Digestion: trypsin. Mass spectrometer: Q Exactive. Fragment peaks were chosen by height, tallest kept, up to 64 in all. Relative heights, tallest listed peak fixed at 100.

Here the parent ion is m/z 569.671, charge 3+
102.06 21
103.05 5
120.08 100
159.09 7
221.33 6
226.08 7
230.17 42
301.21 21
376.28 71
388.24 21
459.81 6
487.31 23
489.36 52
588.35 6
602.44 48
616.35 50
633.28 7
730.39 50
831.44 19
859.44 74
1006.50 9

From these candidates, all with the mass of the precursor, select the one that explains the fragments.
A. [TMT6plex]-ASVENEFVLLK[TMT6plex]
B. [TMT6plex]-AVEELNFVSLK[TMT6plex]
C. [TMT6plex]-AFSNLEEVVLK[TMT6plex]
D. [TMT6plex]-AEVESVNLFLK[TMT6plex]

Candidate A. Matched ions (b and y): 10 for A, 3 for B, 3 for C and 3 for D.

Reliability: secure
Fragment ions:
- 102.06: E immonium
- 120.08: F immonium
- 230.17: cleaved tag
- 301.21: b1
- 376.28: y1
- 388.24: b2
- 487.31: b3
- 489.36: y2
- 588.35: a4
- 602.44: y3
- 616.35: b4
- 730.39: b5
- 831.44: a6
- 859.44: b6
- 1006.50: b7